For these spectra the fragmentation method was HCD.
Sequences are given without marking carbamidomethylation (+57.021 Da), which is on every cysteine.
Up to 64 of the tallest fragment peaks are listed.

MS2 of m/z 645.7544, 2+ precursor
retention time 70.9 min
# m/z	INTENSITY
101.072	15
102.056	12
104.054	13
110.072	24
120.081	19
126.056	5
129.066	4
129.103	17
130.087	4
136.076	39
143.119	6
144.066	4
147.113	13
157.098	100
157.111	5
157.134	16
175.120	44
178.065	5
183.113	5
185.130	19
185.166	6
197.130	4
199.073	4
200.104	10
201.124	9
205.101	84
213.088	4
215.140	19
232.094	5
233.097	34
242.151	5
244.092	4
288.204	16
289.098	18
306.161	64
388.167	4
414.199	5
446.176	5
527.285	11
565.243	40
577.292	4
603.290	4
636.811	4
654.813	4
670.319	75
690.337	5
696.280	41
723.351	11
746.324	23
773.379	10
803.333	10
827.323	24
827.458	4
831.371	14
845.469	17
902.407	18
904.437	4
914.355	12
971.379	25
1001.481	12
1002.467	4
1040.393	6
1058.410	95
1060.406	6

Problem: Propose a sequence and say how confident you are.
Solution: TMSGSMMGSDMR, probability 99%

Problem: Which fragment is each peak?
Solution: 104.054: M immonium, 157.111: y1-H2O, 175.120: y1, 205.101: a2, 232.094: int. SGS, 233.097: b2, 306.161: y2, 446.176: b5-H2O, 565.243: y5, 696.280: y6, 827.323: y7, 914.355: y8, 971.379: y9, 1040.393: y10-H2O, 1058.410: y10

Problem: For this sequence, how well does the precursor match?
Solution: Referenced to the computed m/z of 645.7509, the error is +5.4 ppm.

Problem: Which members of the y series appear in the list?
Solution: y1, y2, y5, y6, y7, y8, y9 and y10.

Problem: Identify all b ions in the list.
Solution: b2.

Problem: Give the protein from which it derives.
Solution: Splicing factor, proline- and glutamine-rich (SFPQ, P23246), residues 652 to 663.